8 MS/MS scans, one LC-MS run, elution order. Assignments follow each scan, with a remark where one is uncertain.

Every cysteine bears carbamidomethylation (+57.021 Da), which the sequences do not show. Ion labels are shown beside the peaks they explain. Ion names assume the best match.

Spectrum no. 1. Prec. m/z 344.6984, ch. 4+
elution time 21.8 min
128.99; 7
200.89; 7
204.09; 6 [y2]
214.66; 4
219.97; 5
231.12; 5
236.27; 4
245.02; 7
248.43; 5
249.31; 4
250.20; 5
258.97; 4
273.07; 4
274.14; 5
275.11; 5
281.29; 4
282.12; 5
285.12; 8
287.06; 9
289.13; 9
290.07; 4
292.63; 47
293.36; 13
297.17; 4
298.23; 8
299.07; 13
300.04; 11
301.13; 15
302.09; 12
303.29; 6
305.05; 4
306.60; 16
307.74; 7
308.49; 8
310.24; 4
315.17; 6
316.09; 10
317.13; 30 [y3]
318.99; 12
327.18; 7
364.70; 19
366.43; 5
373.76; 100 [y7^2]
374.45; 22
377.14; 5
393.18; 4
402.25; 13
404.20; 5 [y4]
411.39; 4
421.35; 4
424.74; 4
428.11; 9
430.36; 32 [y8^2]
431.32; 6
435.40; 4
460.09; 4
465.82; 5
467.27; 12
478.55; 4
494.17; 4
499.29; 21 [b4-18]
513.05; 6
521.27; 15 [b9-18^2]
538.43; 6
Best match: ERCAIIKTSLGK (fairly high)
Monoisotopic mass: 1374.7653 Da
Explained intensity: 31%
Cleavages seen: 5 of 11
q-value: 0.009
Protein match: HEP21 secreted LY6/PLAUR domain containing, MHCB region (HEP21, E6N1V2)
Residues whose order the peaks leave open: E1-A4, I6-T8, G11-K12

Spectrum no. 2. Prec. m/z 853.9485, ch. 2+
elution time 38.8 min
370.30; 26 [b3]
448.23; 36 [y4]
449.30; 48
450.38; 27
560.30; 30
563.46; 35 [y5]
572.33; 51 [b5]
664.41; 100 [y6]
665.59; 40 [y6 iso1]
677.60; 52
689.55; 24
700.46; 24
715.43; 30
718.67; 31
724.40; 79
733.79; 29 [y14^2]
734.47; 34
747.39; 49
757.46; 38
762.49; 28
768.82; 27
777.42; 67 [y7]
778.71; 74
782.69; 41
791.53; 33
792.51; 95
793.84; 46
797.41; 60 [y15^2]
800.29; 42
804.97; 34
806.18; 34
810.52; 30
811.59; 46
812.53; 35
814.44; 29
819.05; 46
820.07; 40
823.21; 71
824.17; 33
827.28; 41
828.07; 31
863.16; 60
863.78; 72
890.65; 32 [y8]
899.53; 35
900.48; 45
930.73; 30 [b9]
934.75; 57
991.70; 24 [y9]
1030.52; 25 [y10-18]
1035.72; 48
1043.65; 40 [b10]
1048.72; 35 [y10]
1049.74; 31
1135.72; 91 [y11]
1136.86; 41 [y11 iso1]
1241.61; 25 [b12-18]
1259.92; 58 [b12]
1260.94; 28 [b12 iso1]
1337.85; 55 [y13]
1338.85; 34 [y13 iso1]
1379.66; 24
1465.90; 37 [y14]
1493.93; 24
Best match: LKQSDSGTLITDVSSR (high)
Monoisotopic mass: 1705.8846 Da
Explained intensity: 37%
Cleavages seen: 11 of 15
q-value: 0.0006
Residues whose order the peaks leave open: S4-D5, V13-R16

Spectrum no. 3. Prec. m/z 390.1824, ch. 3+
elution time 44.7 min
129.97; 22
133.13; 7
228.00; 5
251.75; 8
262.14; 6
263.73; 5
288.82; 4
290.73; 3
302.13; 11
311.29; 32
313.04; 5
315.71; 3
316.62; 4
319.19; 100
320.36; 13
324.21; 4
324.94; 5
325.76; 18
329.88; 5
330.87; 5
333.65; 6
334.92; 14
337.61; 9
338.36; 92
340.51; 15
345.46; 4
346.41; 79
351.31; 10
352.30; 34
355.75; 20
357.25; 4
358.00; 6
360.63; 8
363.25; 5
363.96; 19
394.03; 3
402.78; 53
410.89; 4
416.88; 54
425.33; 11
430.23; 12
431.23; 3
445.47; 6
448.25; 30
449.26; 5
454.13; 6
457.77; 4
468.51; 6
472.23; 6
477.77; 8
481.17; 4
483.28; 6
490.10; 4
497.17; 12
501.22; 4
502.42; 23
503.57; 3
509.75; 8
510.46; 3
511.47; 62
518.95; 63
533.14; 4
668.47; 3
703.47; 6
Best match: unassigned

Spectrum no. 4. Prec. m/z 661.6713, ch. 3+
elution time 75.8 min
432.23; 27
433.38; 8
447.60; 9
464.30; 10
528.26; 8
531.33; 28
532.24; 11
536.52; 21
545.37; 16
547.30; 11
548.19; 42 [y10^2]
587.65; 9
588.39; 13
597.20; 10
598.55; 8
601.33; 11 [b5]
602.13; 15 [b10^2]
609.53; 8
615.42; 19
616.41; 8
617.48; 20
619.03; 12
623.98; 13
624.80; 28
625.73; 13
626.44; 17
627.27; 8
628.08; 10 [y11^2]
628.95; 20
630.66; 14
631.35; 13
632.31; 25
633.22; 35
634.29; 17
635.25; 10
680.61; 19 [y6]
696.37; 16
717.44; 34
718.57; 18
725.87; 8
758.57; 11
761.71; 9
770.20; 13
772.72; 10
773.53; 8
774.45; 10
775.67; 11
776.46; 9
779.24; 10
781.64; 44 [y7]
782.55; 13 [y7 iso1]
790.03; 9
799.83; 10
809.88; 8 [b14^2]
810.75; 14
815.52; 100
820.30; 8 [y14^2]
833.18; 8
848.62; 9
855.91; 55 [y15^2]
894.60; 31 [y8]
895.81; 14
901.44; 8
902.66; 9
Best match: SWAQKQCSIITSEVFAK (high)
Monoisotopic mass: 1981.9931 Da
Explained intensity: 24%
Cleavages seen: 9 of 16
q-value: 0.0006
Protein match: VWFD domain-containing protein (MUC5ACL, A0A8V0ZTK4)
Residues whose order the peaks leave open: S1-W2, Q4-K5, S8-I9, S12-V14, F15-K17

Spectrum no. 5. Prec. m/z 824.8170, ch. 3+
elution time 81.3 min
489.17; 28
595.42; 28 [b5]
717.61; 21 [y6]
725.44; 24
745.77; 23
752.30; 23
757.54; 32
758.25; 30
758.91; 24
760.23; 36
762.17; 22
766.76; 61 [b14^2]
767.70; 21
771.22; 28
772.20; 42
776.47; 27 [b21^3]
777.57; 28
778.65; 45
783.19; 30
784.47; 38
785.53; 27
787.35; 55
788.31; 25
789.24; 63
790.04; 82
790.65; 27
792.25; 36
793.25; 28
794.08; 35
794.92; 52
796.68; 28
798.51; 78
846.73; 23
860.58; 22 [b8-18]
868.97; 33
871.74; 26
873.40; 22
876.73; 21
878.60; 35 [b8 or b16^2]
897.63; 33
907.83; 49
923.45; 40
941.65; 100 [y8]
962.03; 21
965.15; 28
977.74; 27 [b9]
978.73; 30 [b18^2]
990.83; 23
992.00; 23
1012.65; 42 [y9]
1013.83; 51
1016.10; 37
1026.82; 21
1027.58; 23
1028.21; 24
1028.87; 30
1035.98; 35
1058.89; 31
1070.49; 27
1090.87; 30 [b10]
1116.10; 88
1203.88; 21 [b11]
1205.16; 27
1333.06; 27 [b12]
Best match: LLLVRPEGVLIEKAHSSILCPK (fairly high)
Monoisotopic mass: 2471.4298 Da
Explained intensity: 21%
Cleavages seen: 10 of 21
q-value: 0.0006
Protein match: Alpha-2-macroglobulin like 1 (A2ML1, A0A8V0ZQ48)
Residues whose order the peaks leave open: L1-R5, P6-V9, H15-S16, S17-I18, L19-P21

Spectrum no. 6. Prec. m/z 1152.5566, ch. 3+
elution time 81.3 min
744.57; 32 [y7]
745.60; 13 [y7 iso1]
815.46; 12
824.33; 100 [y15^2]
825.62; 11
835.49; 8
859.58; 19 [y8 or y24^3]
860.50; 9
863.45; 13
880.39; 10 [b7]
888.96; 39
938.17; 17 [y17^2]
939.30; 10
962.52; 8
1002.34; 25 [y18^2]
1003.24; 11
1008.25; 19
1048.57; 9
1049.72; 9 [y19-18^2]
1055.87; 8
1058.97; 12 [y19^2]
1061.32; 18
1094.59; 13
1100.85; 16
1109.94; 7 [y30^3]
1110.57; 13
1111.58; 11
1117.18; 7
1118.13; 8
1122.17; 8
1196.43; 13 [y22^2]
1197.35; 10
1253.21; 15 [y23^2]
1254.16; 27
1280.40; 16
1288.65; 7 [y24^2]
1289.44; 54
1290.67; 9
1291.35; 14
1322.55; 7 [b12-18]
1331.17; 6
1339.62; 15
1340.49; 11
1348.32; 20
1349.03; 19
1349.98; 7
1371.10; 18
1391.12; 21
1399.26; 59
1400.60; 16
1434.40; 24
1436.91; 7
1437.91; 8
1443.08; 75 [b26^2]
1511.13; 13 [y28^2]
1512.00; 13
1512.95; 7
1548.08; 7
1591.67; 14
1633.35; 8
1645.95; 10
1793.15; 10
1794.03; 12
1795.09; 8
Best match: QFCHSGYANGFALKVEPSQFGRDDTALNGIR (fairly high)
Monoisotopic mass: 3454.6477 Da
Explained intensity: 35%
Cleavages seen: 11 of 30
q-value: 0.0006
Protein match: Vitelline membrane outer layer protein 1 (VMO1, P41366)
Residues whose order the peaks leave open: F2-C3, H4-Y7, G10-A12, V15-E16, P17-D24, T25-A26, L27-R31

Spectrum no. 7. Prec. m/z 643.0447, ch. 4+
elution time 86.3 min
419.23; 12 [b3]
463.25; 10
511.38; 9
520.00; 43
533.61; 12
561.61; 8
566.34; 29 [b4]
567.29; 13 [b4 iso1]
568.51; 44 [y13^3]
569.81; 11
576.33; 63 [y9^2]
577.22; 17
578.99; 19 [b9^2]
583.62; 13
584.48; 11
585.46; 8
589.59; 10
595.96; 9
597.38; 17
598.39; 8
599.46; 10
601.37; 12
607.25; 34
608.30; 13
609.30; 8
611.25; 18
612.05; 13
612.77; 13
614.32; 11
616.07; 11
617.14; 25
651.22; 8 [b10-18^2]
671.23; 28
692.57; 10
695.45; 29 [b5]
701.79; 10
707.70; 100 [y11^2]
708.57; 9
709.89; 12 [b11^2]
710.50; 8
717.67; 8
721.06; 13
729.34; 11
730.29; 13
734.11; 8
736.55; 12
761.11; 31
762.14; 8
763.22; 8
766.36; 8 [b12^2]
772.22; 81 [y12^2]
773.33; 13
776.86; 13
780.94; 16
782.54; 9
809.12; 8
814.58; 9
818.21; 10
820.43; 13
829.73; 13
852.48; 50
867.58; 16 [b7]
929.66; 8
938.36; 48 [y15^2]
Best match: RFDFEGDCEYVLIQNYCGRK (high)
Monoisotopic mass: 2568.1526 Da
Explained intensity: 41%
Cleavages seen: 8 of 19
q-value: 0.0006
Protein match: VWFD domain-containing protein (MUC5ACL, A0A8V0ZTK4)
Residues whose order the peaks leave open: R1-D3, G6-D7, Y10-V11, I13-K20

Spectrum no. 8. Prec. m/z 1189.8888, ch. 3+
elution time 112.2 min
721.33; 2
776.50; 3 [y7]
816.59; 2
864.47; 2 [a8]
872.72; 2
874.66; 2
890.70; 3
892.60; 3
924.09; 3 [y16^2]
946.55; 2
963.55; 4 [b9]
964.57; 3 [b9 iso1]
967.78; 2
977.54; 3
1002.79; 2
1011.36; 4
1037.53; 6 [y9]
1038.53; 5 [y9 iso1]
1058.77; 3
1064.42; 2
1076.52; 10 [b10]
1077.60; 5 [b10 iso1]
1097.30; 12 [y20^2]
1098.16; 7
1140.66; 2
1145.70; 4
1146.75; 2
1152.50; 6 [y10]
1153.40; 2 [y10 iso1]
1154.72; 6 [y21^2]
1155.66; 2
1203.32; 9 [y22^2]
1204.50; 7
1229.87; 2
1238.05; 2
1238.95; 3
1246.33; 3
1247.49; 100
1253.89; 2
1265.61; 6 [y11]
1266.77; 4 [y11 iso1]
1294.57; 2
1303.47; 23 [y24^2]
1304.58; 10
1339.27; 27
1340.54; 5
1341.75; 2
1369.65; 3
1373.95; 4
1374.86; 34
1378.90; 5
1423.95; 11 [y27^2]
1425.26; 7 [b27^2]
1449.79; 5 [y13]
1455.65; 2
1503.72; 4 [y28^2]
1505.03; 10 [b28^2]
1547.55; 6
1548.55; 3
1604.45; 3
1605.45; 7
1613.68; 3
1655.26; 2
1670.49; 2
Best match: LFVDSCVAALSPDGDSSPHYAIIDFNGCLVDGR (high)
Monoisotopic mass: 3566.6446 Da
Explained intensity: 34%
Cleavages seen: 15 of 32
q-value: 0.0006
Protein match: Zona pellucida sperm-binding protein 3 (ZP3, P79762)
Residues whose order the peaks leave open: L1-S5, V7-A9, G14-S17, P18-Y20, A21-I22, F25-N26, L29-R33

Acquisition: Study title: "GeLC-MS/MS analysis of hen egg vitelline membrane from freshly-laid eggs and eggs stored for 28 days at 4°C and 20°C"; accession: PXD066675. Sample species: Gallus gallus. Recorded for this sample: strain: Lohmann Tradition laying hens; material: egg vitelline membrane; time: 28 days storage; treatment: storage at 4 °C. Digestion was done with trypsin. The mass spectrometer used for acquisition was LTQ Orbitrap Velos. Low-resolution MS/MS; allow 0.5 m/z on fragment masses.